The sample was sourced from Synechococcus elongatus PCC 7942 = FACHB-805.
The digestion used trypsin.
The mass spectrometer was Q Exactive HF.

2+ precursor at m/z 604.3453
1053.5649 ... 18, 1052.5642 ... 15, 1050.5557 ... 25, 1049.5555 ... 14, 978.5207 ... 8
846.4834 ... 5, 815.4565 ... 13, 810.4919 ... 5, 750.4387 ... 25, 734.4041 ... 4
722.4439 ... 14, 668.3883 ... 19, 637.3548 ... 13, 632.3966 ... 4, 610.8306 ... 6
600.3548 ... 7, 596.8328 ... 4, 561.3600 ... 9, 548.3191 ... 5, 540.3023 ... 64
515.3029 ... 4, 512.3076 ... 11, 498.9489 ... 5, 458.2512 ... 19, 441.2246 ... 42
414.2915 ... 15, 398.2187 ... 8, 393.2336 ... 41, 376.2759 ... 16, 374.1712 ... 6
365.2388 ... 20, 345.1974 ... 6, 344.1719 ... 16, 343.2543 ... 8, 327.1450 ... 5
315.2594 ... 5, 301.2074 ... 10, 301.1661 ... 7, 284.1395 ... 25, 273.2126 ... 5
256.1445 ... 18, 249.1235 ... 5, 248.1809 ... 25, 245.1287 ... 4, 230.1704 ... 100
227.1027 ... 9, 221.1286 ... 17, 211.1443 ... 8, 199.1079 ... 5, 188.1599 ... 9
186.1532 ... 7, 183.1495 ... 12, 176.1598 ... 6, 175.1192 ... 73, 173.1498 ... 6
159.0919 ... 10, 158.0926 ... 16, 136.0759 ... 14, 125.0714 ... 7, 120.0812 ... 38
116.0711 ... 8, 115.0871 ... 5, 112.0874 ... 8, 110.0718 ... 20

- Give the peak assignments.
  y1 +R 175.1192, y3 +PW 458.2512, y5 +PI 668.3883, y6 +F 815.4565, b1 +(+229.16)-Y 393.2336, b2 +F 540.3023, b3 +P 637.3548, b4 +I 750.4387, y1-NH3 158.0926, y2-NH3 344.1719, y3-NH3 441.2246, a1 365.2388, a2 512.3076, a4 722.4439, int(PI-CO) 183.1495, int(PI) 211.1443, int(FP) 245.1287, int(PW-CO) 256.1445, int(PW) 284.1395, immonium R-NH3 112.0874, immonium F 120.0812, immonium Y 136.0759, immonium W 159.0919, intact tag 230.1704

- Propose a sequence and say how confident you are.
  (+229.16)-YFPIPWR
ID confidence: 98%